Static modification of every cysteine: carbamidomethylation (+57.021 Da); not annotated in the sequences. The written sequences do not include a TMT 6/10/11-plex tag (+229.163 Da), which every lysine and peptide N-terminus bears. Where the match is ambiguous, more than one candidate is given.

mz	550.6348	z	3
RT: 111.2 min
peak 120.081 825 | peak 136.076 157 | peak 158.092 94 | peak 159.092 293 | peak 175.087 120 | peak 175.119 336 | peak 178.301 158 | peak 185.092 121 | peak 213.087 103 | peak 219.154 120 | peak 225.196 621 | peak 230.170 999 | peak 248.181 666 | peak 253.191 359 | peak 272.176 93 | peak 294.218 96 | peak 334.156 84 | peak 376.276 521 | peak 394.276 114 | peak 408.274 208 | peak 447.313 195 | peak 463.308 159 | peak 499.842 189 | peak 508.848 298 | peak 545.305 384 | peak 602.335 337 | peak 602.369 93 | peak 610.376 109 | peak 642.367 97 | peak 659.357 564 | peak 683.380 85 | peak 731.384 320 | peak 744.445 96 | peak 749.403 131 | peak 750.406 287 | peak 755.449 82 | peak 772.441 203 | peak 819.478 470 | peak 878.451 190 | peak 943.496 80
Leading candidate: SLGDGIFWIQER (prob. 99%)
Modified residues: only the fixed ones; Formula: C73[13C]4H117N18[15N]O21; Calculated mass: 1648.8776 Da; Precursor mass error: +3.0 ppm; Intensity explained: 44%; Bond coverage: 6 of 11; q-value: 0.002; From protein: Acyl-coenzyme A thioesterase MBLAC2 (Mblac2, Q8BL86); Measured neutral mass: 1648.883 Da; Order not fixed by the main ion series: S1-D4, I9-E11
Fragment assignments:
* 175.119 = y1
* 545.305 = y4
* 731.384 = y5
* 878.451 = y6
* 602.335 = b4
* 659.357 = b5
* 772.441 = b6
* 158.092 = y1-17
* 744.445 = a6
* 120.081 = Imm-F
* 159.092 = Imm-W
* 230.170 = tag ion

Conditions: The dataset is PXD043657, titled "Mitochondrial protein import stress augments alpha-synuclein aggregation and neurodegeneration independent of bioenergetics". Derived from Mus musculus. Conditions of this sample: material: spinal cord, Triton X-100 insoluble fraction; extract: 0.5% Triton X-100 insoluble fraction. Cleaved with trypsin. Recorded on Orbitrap Fusion Lumos.